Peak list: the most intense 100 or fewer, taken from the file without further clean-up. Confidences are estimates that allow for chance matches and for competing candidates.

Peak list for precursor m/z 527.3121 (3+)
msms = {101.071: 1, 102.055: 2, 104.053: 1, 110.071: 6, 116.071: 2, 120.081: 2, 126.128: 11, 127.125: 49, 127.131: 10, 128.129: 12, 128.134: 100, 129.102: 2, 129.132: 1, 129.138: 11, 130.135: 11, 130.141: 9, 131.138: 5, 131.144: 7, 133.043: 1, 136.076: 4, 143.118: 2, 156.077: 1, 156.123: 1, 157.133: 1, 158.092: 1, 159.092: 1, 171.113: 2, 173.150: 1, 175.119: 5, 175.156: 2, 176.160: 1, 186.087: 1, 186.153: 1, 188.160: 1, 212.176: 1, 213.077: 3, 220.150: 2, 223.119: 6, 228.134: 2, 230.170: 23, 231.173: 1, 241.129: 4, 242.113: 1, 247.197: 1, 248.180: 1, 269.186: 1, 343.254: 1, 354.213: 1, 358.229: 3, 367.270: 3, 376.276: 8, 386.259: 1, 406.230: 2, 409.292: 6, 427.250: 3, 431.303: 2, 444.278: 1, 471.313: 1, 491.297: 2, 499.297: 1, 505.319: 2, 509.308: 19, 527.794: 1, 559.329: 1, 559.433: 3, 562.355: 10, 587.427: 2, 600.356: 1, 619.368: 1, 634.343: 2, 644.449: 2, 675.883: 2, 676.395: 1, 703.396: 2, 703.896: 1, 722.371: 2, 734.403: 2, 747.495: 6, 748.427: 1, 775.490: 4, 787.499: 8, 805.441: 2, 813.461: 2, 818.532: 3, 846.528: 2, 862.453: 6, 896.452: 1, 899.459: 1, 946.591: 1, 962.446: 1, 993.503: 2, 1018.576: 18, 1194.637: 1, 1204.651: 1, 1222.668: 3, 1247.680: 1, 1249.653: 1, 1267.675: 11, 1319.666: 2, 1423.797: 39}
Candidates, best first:
#1 (tmt)-K(tmt)GMAGDWK(tmt), 0.99
Elemental formula: C63[13C]12H121N14[15N]3O17S; Precursor error: -1.0 ppm; Explained intensity: 60%; Cleavages seen: 6 of 7; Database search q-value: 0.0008; Precursor neutral mass: 1578.914 Da; Residues whose order the peaks leave open: G5-D6
Fragment matches:
- 128.134: reporter ion
- 127.125: reporter ion
- 230.170: tag ion
- 1018.576: b6
- 128.129: reporter ion
- 130.135: reporter ion
- 129.138: reporter ion
- 126.128: reporter ion
- 562.355: y2
- 127.131: reporter ion
- 130.141: reporter ion
- 376.276: y1
- 131.144: reporter ion
- 747.495: a3
- 131.138: reporter ion
- 775.490: b3
- 818.532: a4
- 559.433: a1
- 644.449: b2
- 993.503: y7
- 805.441: y5
- 734.403: y4
- 587.427: b1
- 846.528: b4
- 231.173: tag ion+i
- 129.132: reporter ion
- 1204.651: b7
- 159.092: imm. W
- 104.053: imm. M

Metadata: Sample organism: Homo sapiens. The sample: material: esophageal biopsy; multiplexed: Barrett's esophagus, paired adjacent normal and non-Barrett's control biopsies. The enzyme used for digestion was trypsin. Instrument used: Q Exactive HF-X. Fragment peaks have been charge-reduced to 1+ wherever their charge could be determined.